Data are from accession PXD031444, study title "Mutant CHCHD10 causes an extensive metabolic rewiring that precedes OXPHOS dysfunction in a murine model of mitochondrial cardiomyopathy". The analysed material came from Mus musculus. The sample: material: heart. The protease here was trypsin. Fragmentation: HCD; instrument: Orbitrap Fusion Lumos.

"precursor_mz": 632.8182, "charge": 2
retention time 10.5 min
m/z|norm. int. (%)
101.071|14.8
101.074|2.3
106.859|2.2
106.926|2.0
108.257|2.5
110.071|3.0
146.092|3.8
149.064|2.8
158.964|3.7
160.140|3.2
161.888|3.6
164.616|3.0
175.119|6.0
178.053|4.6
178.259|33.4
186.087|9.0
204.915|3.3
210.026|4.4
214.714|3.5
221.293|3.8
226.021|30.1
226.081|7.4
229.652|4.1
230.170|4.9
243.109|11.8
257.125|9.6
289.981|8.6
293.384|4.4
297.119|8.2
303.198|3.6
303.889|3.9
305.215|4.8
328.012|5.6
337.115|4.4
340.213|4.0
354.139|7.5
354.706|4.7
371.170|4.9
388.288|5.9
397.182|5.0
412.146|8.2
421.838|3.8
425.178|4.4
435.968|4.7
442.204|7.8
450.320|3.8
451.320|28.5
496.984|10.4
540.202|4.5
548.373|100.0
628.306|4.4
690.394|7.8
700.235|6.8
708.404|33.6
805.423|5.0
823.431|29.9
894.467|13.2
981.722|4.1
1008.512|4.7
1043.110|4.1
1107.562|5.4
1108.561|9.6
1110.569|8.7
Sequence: GAQNADC[Carbamidomethyl]PK[TMTpro] 99%
Formula: C45[13C]7H86N14[15N]2O18S | Bond coverage: 6 of 8 | Protein match: Isoaspartyl peptidase/L-asparaginase (Asrgl1, Q8C0M9) | Location: 173-181 | Order not shown by the fragments: G1-Q3
Peak identities:
101.071 a2
186.087 int(NA)
243.109 int(QN)
257.125 b3
305.215 cleaved tag
354.139 b4-NH3
371.170 b4
425.178 b5-NH3
442.204 b5
451.320 y1
540.202 b6-NH3
548.373 y2
690.394 y3-H2O
700.235 b7-NH3
708.404 y3
805.423 y4-H2O
823.431 y4
894.467 y5
1008.512 y6